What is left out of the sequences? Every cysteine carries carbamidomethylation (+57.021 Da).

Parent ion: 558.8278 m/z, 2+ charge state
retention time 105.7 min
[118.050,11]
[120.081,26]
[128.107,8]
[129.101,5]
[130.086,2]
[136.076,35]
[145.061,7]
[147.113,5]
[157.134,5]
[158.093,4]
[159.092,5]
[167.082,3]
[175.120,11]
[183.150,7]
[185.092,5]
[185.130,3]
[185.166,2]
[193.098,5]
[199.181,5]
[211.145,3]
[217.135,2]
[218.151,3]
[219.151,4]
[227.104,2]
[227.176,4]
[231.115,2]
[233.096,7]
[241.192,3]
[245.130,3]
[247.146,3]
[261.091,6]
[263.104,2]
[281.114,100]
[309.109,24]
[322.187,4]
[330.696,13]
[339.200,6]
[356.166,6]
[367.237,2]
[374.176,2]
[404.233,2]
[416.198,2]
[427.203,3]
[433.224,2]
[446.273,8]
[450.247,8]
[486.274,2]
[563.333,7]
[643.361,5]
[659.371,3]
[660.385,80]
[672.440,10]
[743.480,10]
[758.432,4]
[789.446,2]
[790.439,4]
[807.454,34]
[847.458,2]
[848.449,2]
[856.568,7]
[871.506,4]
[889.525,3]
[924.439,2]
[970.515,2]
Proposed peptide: EMLAILGTLR
Certainty: probable
Runners-up: none close
Modified residues: none; Molecular formula: C49H89N13O14S; Precursor mass error: +3.4 ppm; Bonds covered: 5 of 9; Source protein: Shootin-1 (A0A8R2AUZ3); Protein positions: 605-614
What each peak is:
175.120 → y1
446.273 → y4
672.440 → y6
743.480 → y7
856.568 → y8
261.091 → b2
374.176 → b3
158.093 → y1-NH3
356.166 → b3-H2O
427.203 → b4-H2O
233.096 → a2

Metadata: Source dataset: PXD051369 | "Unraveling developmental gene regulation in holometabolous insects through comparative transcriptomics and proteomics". The sample was sourced from Bombyx mori. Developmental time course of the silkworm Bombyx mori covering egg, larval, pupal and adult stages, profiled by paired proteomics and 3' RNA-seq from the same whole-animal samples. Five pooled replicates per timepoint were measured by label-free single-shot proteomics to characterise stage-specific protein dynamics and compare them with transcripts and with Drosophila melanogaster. Conditions of this sample: material: whole animal; time: pupa, day 3 post-pupation; stage: pupa. Cleavage enzyme: trypsin. Instrument and fragmentation method: Orbitrap Exploris 480, HCD.